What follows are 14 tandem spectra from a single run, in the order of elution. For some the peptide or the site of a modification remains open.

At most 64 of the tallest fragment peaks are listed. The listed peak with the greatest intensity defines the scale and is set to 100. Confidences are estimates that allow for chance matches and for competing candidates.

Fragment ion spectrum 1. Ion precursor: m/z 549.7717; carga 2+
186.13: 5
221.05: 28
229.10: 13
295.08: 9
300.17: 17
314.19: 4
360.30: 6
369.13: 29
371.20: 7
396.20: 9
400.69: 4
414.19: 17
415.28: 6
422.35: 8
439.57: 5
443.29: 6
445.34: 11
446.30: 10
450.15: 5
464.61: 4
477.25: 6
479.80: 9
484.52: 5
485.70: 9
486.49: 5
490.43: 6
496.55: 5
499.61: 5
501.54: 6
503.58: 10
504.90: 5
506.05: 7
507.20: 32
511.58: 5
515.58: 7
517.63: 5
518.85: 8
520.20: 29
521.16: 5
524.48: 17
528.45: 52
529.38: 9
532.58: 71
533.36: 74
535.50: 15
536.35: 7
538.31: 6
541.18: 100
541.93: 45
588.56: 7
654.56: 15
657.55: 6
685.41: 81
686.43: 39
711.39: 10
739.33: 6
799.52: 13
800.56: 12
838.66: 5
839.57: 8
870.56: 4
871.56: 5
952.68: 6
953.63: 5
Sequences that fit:
1. (+43.01)-GQANPPMVNK (prob. 0.85)
2. anything else (prob. 0.15)
Modified residues: carbamylation on the N-terminus
Formula: C45H75N15O15S
Theoretical neutral mass: 1097.5288 Da
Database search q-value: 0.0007
Protein match: Aspartyl/glutamyl-tRNA(Asn/Gln) amidotransferase subunit B (gatB, O30509)
Precursor neutral mass: 1097.529 Da
Marked peaks: p-H2O 2+ 541.18 | y6 685.41 | y6 isotope 686.43 | b4 414.19 | b3 300.17 | y7 799.52 | b2 229.10 | a7 711.39 | b4-H2O 396.20 | b7 739.33 | y3 360.30 | b4 isotope 415.28 | y8 870.56

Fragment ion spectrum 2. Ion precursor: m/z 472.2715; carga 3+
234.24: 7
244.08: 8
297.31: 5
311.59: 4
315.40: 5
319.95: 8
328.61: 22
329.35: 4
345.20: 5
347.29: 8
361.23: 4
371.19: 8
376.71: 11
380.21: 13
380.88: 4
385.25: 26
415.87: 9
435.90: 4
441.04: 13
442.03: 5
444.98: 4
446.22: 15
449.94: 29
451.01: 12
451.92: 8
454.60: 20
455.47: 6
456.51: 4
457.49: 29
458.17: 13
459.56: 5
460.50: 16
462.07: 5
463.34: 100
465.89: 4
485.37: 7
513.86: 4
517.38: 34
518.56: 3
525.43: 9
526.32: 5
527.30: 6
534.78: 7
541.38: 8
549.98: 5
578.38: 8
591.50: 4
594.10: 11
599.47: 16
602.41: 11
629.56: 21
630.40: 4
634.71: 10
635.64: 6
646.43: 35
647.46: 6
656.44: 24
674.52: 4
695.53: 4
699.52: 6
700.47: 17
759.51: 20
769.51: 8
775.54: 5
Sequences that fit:
1. (+43.01)-KRQAELEAVISK (prob. 0.30)
2. K(+43.01)RQAELEAVISK (prob. 0.20)
3. anything else (prob. 0.50)
These differ only in where the modification sits.
Precursor neutral mass: 1413.793 Da
Marked peaks, assuming the first: y6 646.43 | y5 517.38 | b7 2+ 449.94 | b6 2+ 385.25 | b5 656.44 | y7 759.51 | y4 446.22 | y7 2+ 380.21 | b6 769.51 | y3 347.29 | y2 234.24 | b8 2+ 485.37 | y6 isotope 647.46 | b4 527.30 | b10 2+ 591.50 | y8 2+ 444.98 | y5 isotope 518.56

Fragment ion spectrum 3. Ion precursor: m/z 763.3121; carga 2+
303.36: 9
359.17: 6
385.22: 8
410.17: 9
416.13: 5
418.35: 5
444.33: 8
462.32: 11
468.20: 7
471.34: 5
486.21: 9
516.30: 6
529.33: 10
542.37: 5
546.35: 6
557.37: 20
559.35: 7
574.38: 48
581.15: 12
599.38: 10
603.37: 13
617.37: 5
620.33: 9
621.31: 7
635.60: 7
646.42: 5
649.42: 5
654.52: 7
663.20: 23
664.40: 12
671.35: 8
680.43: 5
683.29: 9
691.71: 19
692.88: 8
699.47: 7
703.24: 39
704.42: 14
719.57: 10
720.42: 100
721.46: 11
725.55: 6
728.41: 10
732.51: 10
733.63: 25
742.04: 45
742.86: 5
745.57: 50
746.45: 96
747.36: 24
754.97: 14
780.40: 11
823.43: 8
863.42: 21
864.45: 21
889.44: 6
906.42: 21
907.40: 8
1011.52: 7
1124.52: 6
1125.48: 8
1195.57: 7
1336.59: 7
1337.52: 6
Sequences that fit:
1. (+43.01)-TGEANFC(+57.02)PNC(+57.02)GQK (prob. 0.35)
2. anything else (prob. 0.65)
Precursor neutral mass: 1524.610 Da
Marked peaks: y6 703.24 | b6 663.20 | y7 863.42 | y6 isotope 704.42 | b7 823.43 | y10 1195.57 | b5 516.30 | y9 1124.52

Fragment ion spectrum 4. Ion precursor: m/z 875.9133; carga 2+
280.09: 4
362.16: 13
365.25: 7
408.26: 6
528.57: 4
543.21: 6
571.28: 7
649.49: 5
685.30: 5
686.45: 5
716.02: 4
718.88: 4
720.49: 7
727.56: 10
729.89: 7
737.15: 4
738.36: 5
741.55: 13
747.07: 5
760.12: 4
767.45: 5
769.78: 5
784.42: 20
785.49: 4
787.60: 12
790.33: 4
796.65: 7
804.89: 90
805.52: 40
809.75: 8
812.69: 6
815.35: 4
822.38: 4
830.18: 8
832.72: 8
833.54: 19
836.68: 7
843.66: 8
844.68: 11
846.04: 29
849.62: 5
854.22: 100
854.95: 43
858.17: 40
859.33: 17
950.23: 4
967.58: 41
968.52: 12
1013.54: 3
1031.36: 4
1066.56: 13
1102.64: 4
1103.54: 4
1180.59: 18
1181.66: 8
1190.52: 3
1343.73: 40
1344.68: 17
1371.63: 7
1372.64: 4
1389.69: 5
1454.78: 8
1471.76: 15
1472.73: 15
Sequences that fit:
1. (+43.01)-VHQYNVSC(+57.02)ASSISQK (prob. 0.80)
2. anything else (prob. 0.20)
Precursor neutral mass: 1749.812 Da
Marked peaks: y14 2+ 804.89 | y9 967.58 | y12 1343.73 | b6 784.42 | y11 1180.59 | y12 isotope 1344.68 | y13 isotope 1472.73 | y13 1471.76 | y3 362.16 | y10 1066.56 | y9 isotope 968.52 | y13-H2O 2+ 727.56 | y13-NH3 1454.78 | y11 isotope 1181.66 | b12-H2O 1371.63 | y7 720.49 | b4 571.28 | a4 543.21 | b3 408.26 | b12 1389.69 | y6 649.49 | b6-NH3 767.45 | b5 685.30 | b9 1102.64 | b8 1031.36 | b6 isotope 785.49 | b2 280.09 | b8-H2O 1013.54

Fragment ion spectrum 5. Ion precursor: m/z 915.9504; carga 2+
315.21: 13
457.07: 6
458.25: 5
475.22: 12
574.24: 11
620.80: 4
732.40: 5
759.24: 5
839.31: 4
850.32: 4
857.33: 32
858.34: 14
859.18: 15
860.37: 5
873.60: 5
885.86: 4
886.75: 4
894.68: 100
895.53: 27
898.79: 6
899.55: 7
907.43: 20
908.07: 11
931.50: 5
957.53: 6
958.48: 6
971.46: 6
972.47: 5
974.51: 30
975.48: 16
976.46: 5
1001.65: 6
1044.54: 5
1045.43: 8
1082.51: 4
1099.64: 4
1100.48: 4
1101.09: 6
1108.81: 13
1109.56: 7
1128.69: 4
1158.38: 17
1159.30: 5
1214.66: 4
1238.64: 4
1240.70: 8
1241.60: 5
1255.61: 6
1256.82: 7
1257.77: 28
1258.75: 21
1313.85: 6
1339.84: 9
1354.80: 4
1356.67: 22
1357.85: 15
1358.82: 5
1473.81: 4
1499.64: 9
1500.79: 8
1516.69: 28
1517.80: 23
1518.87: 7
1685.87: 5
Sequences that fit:
1. (+43.01)-AAQYVRQNPGEVC(+57.02)PAK (prob. 0.85)
2. anything else (prob. 0.15)
Modified residues: carbamylation on the N-terminus and carbamidomethylation on C13
Formula: C77H123N25O25S
Theoretical neutral mass: 1829.8843 Da
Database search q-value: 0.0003
Protein match: Alkyl hydroperoxide reductase C (ahpC, P80239)
Precursor neutral mass: 1829.886 Da
Marked peaks: y8 857.33 | b8 974.51 | b11 1257.77 | b13 1516.69 | y13 1517.80 | b12 1356.67 | b11 isotope 1258.75 | b8 isotope 975.48 | y15 2+ 859.18 | b12 isotope 1357.85 | y8 isotope 858.34 | y3 315.21 | y4 475.22 | y5 574.24 | b13-NH3 1499.64 | b13-NH3 isotope 1500.79 | b11-NH3 1240.70 | y13 isotope 1518.87 | y9 971.46 | b8-NH3 957.53 | y11 1255.61 | b6 732.40 | y9 isotope 972.47 | b11-NH3 isotope 1241.60 | y10 1099.64 | b10 1128.69 | y10-NH3 1082.51 | y12 1354.80 | y10 isotope 1100.48 | y11-NH3 1238.64

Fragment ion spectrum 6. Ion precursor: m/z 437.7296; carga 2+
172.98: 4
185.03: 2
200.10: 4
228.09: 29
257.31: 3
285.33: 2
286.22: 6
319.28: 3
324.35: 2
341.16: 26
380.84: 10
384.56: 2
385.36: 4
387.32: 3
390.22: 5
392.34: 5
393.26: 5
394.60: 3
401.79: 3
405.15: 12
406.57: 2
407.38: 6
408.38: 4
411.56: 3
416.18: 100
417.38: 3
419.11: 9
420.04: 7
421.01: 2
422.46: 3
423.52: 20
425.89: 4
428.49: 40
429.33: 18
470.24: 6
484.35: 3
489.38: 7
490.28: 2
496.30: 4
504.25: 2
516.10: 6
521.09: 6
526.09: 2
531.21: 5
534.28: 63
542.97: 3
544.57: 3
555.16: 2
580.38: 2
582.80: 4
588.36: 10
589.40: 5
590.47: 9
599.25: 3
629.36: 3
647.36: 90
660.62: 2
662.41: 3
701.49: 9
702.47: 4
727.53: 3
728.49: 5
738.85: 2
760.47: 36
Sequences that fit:
1. (+43.01)-ALLEEEK (prob. 0.85)
2. anything else (prob. 0.15)
Modified residues: carbamylation on the N-terminus
Formula: C37H63N9O15
Theoretical neutral mass: 873.4444 Da
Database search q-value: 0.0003
Protein match: Aspartate aminotransferase (aspB, P53001)
Precursor neutral mass: 873.445 Da
Marked peaks: y5 647.36 | y4 534.28 | p-H2O 2+ 428.49 | y6 760.47 | b2 228.09 | b3 341.16 | y3 405.15 | y6 2+ 380.84 | b4 470.24 | b6 728.49 | a2 200.10 | b5 599.25 | y5-H2O 629.36

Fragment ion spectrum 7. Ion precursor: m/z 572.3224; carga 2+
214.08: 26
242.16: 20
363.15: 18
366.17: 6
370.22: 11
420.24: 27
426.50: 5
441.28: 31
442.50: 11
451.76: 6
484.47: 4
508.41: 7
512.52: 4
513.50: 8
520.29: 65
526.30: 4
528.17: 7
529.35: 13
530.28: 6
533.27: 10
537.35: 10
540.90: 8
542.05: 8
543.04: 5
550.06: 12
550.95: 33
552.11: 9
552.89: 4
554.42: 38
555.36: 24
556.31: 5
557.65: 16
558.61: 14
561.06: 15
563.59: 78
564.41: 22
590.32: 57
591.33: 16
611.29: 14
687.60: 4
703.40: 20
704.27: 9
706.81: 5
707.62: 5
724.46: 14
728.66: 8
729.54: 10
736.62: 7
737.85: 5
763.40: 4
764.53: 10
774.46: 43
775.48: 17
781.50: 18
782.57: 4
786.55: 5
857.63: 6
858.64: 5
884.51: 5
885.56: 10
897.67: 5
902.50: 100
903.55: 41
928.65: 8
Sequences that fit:
1. (+57.02)-ALQALGLGSEK (prob. 0.80)
2. anything else (prob. 0.20)
Precursor neutral mass: 1142.630 Da
Marked peaks: y9 902.50 | p-H2O 2+ 563.59 | y6 590.32 | y8 774.46 | y9 isotope 903.55 | b5 554.42 | b4 441.28 | y4 420.24 | a2 214.08 | b2 242.16 | y7 703.40 | b8 781.50 | y3 363.15 | y8 isotope 775.48 | y6 isotope 591.33 | b6 611.29 | b7 724.46 | b3 370.22 | b8-NH3 764.53 | y5 533.27 | b5-NH3 537.35 | y7 isotope 704.27 | y10 2+ 508.41 | y9 2+ 451.76 | y9-H2O 884.51 | a5 526.30 | b8-H2O 763.40 | b8 isotope 782.57

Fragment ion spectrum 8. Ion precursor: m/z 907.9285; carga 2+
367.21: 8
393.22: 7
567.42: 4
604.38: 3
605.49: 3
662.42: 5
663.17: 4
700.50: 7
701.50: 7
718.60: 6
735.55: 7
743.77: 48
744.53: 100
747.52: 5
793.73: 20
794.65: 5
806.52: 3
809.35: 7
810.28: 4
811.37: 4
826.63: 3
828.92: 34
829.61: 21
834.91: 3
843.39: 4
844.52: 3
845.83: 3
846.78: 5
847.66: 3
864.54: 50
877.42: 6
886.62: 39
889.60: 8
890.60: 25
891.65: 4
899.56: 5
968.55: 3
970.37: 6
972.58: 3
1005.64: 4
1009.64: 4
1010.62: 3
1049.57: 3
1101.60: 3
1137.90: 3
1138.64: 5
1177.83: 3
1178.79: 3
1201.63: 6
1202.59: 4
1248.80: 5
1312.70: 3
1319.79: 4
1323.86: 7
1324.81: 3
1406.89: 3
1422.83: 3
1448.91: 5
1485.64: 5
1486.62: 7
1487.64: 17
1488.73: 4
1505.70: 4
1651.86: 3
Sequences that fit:
1. (+43.01)-DYAVWQSRQAAEGYK (prob. 0.85)
2. anything else (prob. 0.15)
Modified residues: carbamylation on the N-terminus
Formula: C80H115N23O26
Theoretical neutral mass: 1813.8384 Da
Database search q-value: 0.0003
Protein match: Surfactin synthase subunit 1 (srfAA, P27206)
Precursor neutral mass: 1813.842 Da
Marked peaks: b13-H2O 2+ 744.53 | y14 2+ 828.92 | b13-H2O 1487.64 | y3 367.21 | y11 1323.86 | b3 393.22 | y13 2+ 747.52 | b12 1448.91 | y11 2+ 662.42 | b10 1248.80 | y9 1009.64 | b13 1505.70 | b11 1319.79 | y5 567.42 | b6 806.52 | b8 1049.57 | y11 isotope 1324.81 | b14-NH3 1651.86 | y9 isotope 1010.62 | y12 1422.83

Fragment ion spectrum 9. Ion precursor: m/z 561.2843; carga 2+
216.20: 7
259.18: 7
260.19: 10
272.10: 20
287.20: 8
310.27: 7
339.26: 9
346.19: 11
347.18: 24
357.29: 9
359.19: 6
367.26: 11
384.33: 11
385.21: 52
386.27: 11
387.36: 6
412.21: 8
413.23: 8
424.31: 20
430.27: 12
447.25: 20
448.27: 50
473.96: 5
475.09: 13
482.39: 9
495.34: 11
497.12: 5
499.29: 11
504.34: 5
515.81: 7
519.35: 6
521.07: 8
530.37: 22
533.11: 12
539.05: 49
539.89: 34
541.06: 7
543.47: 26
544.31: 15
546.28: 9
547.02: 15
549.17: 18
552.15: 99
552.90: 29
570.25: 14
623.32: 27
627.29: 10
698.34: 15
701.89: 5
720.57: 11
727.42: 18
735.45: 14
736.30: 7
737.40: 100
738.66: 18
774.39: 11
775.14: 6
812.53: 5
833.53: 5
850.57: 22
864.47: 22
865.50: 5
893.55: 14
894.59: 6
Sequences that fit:
1. (+43.01)-DLINAGANYK (prob. 0.85)
2. anything else (prob. 0.15)
Modified residues: carbamylation on the N-terminus
Formula: C48H76N14O17
Theoretical neutral mass: 1120.5513 Da
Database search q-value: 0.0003
Protein match: Putative cysteine protease YraA (yraA, O06006)
Precursor neutral mass: 1120.554 Da
Marked peaks: y7 737.40 | b3 385.21 | y6 623.32 | y8 850.57 | y3 424.31 | b2 272.10 | b7 698.34 | b5 570.25 | b4 499.29 | b3-H2O 367.26 | y4 495.34 | b3 isotope 386.27 | b6 627.29 | a3 357.29 | y2 310.27 | b8 812.53

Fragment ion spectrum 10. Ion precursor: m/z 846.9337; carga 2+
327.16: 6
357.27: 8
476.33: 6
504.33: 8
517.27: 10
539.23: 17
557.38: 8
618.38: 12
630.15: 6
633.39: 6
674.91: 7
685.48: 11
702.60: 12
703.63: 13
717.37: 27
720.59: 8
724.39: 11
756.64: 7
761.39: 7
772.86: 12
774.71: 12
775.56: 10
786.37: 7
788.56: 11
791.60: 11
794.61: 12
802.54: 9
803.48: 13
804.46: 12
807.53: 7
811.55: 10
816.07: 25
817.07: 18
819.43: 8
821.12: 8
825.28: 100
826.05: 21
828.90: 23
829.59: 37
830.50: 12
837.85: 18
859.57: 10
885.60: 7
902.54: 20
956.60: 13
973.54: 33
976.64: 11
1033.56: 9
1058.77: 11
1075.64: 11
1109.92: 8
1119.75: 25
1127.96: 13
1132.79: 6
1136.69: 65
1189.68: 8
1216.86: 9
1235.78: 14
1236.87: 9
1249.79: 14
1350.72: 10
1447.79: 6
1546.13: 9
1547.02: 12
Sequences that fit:
1. DNLTLYANAVNK(+43.01)ADK (prob. 0.85)
2. anything else (prob. 0.15)
Modified residues: carbamylation on K12
Formula: C72H117N21O26
Theoretical neutral mass: 1691.8479 Da
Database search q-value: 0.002
Protein match: Probable siderophore-binding lipoprotein YfiY (yfiY, O31567)
Precursor neutral mass: 1691.853 Da
Marked peaks: y10 1136.69 | y9 973.54 | y6 717.37 | y8 902.54 | p-H2O 2+ 837.85 | b5-H2O 539.23 | y11 1249.79 | y9-NH3 956.60 | b6-H2O 702.60 | y5 618.38 | b14 1547.02 | b7 791.60 | b10 1075.64 | y7 788.56 | b9 976.64 | y12 1350.72 | y4 504.33 | b11 1189.68 | b6 720.59 | b5 557.38 | y8-NH3 885.60

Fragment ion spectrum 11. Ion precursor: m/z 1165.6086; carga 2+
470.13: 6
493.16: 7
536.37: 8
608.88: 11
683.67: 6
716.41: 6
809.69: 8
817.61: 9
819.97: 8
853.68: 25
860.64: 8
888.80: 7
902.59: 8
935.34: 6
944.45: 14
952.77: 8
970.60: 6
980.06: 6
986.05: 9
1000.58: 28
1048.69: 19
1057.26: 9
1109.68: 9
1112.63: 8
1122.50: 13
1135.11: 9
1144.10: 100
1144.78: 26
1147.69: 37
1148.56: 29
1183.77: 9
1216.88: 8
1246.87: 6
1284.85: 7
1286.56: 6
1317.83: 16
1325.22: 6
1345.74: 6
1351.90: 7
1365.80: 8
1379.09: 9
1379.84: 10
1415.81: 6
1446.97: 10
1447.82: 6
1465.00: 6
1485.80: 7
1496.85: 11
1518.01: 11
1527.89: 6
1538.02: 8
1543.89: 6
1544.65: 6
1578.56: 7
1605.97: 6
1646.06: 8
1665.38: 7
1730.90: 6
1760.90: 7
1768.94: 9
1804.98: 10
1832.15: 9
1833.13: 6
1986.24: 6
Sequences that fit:
1. (+43.01)-SSIPAADKAEAVVC(+57.02)APALFLEK (prob. 0.80)
2. anything else (prob. 0.20)
Precursor neutral mass: 2329.203 Da
Marked peaks: y10 1147.69 | y10 isotope 1148.56 | y19 2+ 1000.58 | y9 1048.69 | y12 1317.83 | y14 1518.01 | b15-NH3 1496.85 | y13 1446.97 | y17 1832.15 | y7 817.61 | y20 2+ 1057.26 | b12 1183.77 | y15 1646.06 | y4 536.37 | y8 888.80 | a15 1485.80 | y17 isotope 1833.13 | y13 isotope 1447.82 | y11 1246.87

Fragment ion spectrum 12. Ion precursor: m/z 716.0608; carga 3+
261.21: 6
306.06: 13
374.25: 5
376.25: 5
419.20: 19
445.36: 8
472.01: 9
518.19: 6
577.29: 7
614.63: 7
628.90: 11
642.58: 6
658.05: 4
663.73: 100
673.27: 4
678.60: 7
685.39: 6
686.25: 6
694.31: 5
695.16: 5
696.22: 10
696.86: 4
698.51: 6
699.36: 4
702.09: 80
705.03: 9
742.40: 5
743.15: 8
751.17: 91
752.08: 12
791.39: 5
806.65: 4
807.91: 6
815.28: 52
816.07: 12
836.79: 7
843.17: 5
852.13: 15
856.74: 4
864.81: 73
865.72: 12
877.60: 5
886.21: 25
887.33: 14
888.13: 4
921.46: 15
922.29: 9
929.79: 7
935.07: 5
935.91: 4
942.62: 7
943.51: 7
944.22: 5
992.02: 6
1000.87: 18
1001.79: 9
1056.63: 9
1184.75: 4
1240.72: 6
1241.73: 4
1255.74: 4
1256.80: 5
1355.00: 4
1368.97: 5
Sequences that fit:
1. (+43.01)-DFIVKPFQADRVLEAINK (prob. 0.85)
2. anything else (prob. 0.15)
Modified residues: carbamylation on the N-terminus
Formula: C98H156N26O28
Theoretical neutral mass: 2145.1582 Da
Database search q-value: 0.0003
Protein match: Chemotaxis protein CheY (cheY, P24072)
Precursor neutral mass: 2145.161 Da
Marked peaks: y17 3+ 663.73 | y13 2+ 751.17 | y12 2+ 702.09 | y15 2+ 864.81 | y14 2+ 815.28 | b3 419.20 | b17 2+ 1000.87 | y16 2+ 921.46 | b2 306.06 | y11 2+ 628.90 | y8 2+ 472.01 | y4 445.36 | y8 942.62 | b4 518.19 | y2 261.21 | y3 374.25 | y11 1256.80

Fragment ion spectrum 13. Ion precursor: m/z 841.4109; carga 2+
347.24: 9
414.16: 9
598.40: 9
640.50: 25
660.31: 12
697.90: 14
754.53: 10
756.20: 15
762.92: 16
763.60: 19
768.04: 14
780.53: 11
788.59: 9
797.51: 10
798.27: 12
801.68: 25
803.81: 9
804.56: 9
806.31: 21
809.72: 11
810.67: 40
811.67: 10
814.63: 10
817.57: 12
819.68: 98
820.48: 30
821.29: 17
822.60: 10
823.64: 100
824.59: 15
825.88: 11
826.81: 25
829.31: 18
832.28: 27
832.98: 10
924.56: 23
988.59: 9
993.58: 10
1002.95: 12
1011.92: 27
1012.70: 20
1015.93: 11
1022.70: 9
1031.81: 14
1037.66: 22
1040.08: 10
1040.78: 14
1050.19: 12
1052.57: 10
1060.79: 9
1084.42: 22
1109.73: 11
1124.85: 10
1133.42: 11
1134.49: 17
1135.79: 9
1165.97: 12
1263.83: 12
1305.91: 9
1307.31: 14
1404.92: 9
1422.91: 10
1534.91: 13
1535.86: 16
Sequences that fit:
1. (+43.01)-VAEAAIC(+57.02)YTGDILDK (prob. 0.35)
2. anything else (prob. 0.65)
Precursor neutral mass: 1680.807 Da
Marked peaks: p-H2O 2+ 832.28 | y8 924.56 | y9 1084.42 | b14 1535.86 | y6 660.31 | b6 598.40 | b4 414.16

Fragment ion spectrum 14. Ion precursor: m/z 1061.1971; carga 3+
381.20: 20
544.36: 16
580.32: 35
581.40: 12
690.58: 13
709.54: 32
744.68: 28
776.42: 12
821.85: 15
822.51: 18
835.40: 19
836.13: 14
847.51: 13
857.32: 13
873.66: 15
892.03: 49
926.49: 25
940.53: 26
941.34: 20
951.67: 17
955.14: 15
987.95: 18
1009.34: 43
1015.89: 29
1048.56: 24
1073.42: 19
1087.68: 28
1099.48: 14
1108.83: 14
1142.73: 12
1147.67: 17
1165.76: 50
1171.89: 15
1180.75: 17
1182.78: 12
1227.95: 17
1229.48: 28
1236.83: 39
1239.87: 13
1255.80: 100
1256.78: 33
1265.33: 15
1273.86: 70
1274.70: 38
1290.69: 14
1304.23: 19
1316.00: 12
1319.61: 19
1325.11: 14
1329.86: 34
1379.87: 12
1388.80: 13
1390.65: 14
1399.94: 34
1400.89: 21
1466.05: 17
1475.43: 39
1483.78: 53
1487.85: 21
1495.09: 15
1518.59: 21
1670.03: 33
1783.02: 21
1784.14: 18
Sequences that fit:
1. (+43.01)-TFDPHVWFSIPLWIYAVDEIEAQFSK (prob. 0.50)
2. anything else (prob. 0.50)
Precursor neutral mass: 3180.569 Da
Marked peaks: b10-H2O 1255.80 | b10 1273.86 | b12 1483.78 | y10 1165.76 | b14 2+ 892.03 | b16 2+ 1009.34 | y11 1236.83 | b10 isotope 1274.70 | y5 580.32 | y12 1399.94 | b13 1670.03 | b10-H2O isotope 1256.78 | y6 709.54 | b7 926.49 | b25 2+ 1518.59 | b14 1783.02 | y12 isotope 1400.89 | y3 381.20 | b13 2+ 835.40 | y7 822.51 | b14 isotope 1784.14 | y10-H2O 1147.67 | b24-H2O 2+ or b12-H2O 1466.05 | b19 2+ 1180.75 | y8 951.67 | y16 2+ 955.14 | b19-H2O 2+ 1171.89 | y5 isotope 581.40 | b9-H2O 1142.73

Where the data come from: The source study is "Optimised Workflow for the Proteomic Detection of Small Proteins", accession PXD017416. Source species: Bacillus subtilis subsp. subtilis str. 168. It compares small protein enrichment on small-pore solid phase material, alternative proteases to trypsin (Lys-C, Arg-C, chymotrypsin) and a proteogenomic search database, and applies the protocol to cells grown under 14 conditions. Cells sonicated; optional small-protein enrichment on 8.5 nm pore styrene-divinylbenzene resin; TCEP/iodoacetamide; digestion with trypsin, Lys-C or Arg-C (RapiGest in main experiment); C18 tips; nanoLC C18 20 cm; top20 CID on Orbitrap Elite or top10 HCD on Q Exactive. Protein cleavage by trypsin. Fragmentation = CID. Low-resolution MS/MS; allow 0.5 m/z on fragment masses.